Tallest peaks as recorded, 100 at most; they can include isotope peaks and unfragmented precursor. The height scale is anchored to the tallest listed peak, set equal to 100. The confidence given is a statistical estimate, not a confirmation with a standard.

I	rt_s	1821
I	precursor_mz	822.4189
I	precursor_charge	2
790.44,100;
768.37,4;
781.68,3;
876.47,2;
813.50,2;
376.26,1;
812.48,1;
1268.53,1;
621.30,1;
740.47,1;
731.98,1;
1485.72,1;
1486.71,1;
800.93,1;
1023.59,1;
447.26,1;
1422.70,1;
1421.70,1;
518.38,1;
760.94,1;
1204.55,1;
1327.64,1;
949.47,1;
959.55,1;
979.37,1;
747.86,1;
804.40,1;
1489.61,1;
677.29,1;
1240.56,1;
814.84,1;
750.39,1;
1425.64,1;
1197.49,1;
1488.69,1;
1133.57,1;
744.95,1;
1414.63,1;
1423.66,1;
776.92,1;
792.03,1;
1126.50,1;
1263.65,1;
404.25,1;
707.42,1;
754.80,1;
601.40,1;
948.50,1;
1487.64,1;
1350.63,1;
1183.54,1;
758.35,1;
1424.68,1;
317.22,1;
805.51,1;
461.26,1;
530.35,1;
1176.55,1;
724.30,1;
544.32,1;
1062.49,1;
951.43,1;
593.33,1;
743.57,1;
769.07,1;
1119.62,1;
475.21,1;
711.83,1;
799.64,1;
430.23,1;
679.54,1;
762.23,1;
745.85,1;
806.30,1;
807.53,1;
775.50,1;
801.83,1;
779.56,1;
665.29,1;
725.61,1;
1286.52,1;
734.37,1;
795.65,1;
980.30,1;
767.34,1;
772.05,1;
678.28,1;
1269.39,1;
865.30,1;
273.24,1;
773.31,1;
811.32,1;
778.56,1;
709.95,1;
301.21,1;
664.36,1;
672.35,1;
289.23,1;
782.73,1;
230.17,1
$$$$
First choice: [+229.1629]-SSGC[+57.0215]FPNM[+15.9949]AAK[+229.1629]
Probability: 0.90
Modifications: a TMT 6/10/11-plex tag on the N-terminus, carbamidomethylation on C4, oxidation on M8 and a TMT 6/10/11-plex tag on K11; Precursor mass error: +1.2 ppm; Bond coverage: 1 of 10; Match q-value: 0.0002; Order not shown by the fragments: S1-F5, P6-K11
Marked peaks: b_5 768.37, y_6 876.47, prec-18^2+ 813.50

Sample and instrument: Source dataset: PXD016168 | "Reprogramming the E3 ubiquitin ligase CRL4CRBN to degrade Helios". Species of origin: Homo sapiens. Experimental condition: run type: fraction series; strain: Jurkat; material: cells; health: T-cell acute lymphoblastic leukemia cell line; time: 4 hours; tmt channels: vehicle (DMSO) x3, ALV1 1 µM, ALV2 1 µM; fraction: 4. Protein cleavage by trypsin. Setup: Orbitrap Fusion Lumos, CID. MS2 resolution: low (0.5 m/z tolerance).